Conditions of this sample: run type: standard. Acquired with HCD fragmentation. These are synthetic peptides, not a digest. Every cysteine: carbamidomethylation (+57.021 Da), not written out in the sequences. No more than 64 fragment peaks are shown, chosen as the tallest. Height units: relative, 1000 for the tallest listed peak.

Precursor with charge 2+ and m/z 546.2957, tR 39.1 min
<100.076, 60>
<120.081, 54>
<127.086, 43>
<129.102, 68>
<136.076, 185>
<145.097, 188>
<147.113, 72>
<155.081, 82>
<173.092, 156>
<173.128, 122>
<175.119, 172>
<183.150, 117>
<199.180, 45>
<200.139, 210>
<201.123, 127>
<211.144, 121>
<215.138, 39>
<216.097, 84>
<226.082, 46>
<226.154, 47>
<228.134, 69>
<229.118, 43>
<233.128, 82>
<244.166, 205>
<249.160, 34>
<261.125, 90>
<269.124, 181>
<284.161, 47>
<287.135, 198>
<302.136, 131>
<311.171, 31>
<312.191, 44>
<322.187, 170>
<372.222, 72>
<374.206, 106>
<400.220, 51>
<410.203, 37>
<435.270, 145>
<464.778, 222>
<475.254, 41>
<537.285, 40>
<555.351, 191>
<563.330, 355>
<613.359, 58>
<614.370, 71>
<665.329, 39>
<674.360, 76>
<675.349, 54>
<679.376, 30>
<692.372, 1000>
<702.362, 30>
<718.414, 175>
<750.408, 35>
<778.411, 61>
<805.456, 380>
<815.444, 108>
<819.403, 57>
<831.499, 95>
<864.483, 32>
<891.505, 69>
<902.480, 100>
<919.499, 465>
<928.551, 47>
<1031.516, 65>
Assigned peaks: 175.12 y1; 322.19 y2; 435.27 y3; 563.33 y4; 692.37 y5; 805.46 y6; 919.50 y7; 173.09 b2; 287.14 b3; 400.22 b4; 674.36 y5-H2O; 675.35 y5-NH3; 902.48 y7-NH3; 155.08 b2-H2O; 269.12 b3-H2O; 145.10 a2; 372.22 a4; 537.29 precursor-H2O++; 200.14 internal NI-CO; 216.10 internal TN; 228.13 internal NI; 120.08 Imm-F
Peptide call: ATNIEQIFR (0.99)
Mods: none | Elemental formula: C48H78N14O15 | Measured neutral mass: 1090.577 Da